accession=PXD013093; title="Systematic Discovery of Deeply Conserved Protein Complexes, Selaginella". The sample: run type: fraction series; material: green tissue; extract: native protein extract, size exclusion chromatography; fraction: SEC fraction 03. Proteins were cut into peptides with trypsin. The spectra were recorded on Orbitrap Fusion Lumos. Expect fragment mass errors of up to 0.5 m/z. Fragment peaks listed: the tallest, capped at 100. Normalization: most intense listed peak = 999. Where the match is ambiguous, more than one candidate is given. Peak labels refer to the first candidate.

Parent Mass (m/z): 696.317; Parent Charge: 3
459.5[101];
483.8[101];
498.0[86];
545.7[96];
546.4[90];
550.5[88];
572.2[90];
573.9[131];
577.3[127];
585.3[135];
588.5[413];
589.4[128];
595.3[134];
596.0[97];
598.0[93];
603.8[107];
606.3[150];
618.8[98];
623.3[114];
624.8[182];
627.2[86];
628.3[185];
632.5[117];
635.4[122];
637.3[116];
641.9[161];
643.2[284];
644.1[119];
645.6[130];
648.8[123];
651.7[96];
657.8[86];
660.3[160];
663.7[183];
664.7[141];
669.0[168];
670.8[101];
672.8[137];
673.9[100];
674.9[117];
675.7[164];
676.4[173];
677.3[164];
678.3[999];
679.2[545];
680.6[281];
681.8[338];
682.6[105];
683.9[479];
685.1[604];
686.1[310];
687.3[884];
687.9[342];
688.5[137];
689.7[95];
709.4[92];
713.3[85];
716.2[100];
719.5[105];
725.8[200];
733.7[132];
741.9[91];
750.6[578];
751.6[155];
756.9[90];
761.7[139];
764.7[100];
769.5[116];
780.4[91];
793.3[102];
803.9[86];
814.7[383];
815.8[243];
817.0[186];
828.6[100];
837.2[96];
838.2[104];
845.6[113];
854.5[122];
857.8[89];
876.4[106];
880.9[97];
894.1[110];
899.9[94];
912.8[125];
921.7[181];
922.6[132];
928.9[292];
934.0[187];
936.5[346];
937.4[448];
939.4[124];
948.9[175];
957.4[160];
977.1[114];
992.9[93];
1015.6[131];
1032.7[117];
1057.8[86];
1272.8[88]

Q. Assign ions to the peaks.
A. y5 588.5, y16^2 937.4, b5 546.4, b13^2 750.6, b14^2 814.7, b16^2 921.7, y5 iso1 589.4

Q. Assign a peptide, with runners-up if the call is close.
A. DVSIMHEDESENLENVAR, good